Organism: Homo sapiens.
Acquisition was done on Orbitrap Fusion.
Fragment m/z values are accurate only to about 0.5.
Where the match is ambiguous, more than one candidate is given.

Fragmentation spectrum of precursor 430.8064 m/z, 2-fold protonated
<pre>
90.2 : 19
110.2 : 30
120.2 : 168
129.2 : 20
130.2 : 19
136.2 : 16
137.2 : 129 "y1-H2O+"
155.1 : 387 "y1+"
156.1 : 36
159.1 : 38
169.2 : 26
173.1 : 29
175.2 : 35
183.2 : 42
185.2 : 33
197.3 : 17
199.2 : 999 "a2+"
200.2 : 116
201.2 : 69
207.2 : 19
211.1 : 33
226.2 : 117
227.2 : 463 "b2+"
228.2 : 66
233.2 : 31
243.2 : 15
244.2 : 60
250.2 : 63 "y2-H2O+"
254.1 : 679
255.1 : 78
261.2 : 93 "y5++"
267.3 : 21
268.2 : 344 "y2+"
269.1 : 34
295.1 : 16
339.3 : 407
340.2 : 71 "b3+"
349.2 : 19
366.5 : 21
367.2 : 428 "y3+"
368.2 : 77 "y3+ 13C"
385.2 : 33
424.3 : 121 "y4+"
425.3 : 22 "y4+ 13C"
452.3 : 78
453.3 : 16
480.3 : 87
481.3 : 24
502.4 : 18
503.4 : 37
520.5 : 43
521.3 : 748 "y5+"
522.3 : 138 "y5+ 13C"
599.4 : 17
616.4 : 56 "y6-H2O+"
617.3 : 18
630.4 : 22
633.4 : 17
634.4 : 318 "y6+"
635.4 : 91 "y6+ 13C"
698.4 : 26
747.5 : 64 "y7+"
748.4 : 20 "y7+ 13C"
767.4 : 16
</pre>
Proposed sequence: LLLPGVIK[+8.0142] (confidence 99%)
Modifications: a heavy SILAC label on K8
Molecular formula: C36[13C]6H77N7[15N]2O9
Calculated monoisotopic mass: 859.5986 Da
Precursor mass error: -0.4 ppm
Intensity explained: 62%
Source protein: DNA ligase 3 (LIG3, P49916)
Position in protein: 309-316
Species: Homo sapiens